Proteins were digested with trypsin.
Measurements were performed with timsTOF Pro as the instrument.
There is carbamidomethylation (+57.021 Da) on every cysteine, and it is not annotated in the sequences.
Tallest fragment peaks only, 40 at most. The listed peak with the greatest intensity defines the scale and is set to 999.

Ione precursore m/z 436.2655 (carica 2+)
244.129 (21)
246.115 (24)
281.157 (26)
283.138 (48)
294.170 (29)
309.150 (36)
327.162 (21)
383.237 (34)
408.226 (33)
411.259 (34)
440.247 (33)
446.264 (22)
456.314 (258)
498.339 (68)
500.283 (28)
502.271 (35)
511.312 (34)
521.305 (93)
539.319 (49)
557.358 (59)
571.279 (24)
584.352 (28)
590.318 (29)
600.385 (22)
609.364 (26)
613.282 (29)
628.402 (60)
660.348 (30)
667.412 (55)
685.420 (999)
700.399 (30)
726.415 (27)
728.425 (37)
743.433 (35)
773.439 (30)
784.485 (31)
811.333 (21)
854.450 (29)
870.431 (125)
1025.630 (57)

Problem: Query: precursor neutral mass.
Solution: The expression (m/z − 1.00728) × 2 evaluates to 870.516 Da.

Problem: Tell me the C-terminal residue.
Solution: Lysine [K].

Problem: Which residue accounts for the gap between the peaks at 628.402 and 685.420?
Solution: Observed 57.018, residue mass 57.021, matched to glycine (G).

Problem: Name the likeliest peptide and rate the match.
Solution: SVGATPIVK, 0.99

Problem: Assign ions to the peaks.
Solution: 456.314 y4 | 557.358 y5 | 628.402 y6 | 685.420 y7 | 784.485 y8 | 244.129 b3 | 667.412 y7-H2O | 327.162 GATP internal | 411.259 TPIV internal